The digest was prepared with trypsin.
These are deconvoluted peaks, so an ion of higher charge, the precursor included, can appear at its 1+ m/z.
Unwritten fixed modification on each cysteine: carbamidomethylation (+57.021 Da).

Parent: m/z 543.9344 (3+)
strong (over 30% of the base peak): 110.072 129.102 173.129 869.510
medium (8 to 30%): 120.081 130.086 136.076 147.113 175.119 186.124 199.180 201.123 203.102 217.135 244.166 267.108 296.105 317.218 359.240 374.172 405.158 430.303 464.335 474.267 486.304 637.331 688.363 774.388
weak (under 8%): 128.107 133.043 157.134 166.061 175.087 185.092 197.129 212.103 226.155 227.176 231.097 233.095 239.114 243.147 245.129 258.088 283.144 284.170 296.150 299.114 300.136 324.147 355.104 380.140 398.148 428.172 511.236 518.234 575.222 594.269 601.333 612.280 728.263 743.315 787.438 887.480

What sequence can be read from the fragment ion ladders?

Precursor record: m/z 543.9344 | charge 3+ | neutral mass 1628.781 Da.

y series read C-terminus first; origin at water plus a proton (19.018):
y1 175.119: +156.101 = R
y3 359.240: +184.121 = a gap consistent with A + L/I
y4 474.267: +115.027 = D
y5 637.331: +163.064 = Y
y6 774.388: +137.057 = H
y7 887.480: +113.092 = L/I
Final y -> MH+: 742.31 = an unresolved gap

The b-ion series, read from the N-terminus, with a start of 1.007 (one proton):
b2 267.108: +266.101 = a gap consistent with E + H
b3 398.148: +131.040 = M
b4 511.236: +113.088 = L/I
b5 612.280: +101.044 = T
b6 743.315: +131.035 = M

These singly charged ions give only part of the sequence: (266.101 Da)MLTMLHYD(184.121 Da)R. Leu and Ile weigh the same, so both are written L.

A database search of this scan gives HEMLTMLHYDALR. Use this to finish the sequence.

266.101: HE, 266.102 by calculation
184.121: AL, 184.121 by calculation
Its calculated mass is 1628.780 Da, and the precursor gives 1628.781.

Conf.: 0.99
Peaks accounted for: {"y1": 175.119, "y3": 359.240, "y4": 474.267, "y5": 637.331, "y6": 774.388, "y7": 887.480, "b2": 267.108, "b3": 398.148, "b4": 511.236, "b5": 612.280, "b6": 743.315, "b3-H2O": 380.140, "b5-H2O": 594.269, "a2": 239.114, "int EML": 374.172, "Imm-H": 110.072, "Imm-Y": 136.076}